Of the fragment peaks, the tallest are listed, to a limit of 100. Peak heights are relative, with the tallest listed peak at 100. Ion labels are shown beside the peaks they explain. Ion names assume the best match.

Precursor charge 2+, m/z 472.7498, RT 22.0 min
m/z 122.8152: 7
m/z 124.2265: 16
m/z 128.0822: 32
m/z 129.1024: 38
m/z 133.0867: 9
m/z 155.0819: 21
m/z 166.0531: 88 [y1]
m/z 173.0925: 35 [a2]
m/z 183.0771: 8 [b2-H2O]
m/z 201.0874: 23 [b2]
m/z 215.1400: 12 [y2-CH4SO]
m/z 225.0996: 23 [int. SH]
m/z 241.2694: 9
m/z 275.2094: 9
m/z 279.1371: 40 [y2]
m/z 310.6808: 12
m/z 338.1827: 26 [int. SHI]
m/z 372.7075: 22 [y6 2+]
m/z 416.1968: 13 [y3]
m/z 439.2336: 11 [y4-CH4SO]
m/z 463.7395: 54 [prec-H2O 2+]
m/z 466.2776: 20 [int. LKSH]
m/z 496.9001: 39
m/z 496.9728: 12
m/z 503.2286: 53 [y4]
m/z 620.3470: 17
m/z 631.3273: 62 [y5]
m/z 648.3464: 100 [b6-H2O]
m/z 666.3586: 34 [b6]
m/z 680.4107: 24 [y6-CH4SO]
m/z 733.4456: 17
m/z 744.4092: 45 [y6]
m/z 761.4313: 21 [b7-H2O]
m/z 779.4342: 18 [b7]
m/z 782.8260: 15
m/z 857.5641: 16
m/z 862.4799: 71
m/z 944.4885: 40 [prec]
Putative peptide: EALKSHIM[+15.9949] 0.99
Mods: oxidation on M8
Formula: C40H69N11O13S
Theoretical neutral mass: 943.4797 Da
Precursor error: +5.7 ppm
Explained intensity: 69%
Bond coverage: 6 of 7
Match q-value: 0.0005
Source protein: T-complex protein 1 subunit epsilon (CCT5, P48643)
Residues: 32-39

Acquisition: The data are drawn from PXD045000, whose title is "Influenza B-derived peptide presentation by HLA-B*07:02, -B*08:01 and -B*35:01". The analysed material came from Homo sapiens. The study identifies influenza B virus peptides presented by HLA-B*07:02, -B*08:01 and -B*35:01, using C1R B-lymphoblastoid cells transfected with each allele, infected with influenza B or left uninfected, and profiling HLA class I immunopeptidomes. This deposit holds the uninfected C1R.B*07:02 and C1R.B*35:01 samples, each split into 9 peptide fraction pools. Conditions of this sample: strain: C1R.B*35:01; material: B-lymphoblastoid cells; genotype: transfected with HLA-B*35:01; treatment: uninfected; extract: HLA class I peptides immunopurified with W6/32 antibody; fraction: pool 2. No digest: the peptides were measured without adding a protease. Data acquired on Q Exactive.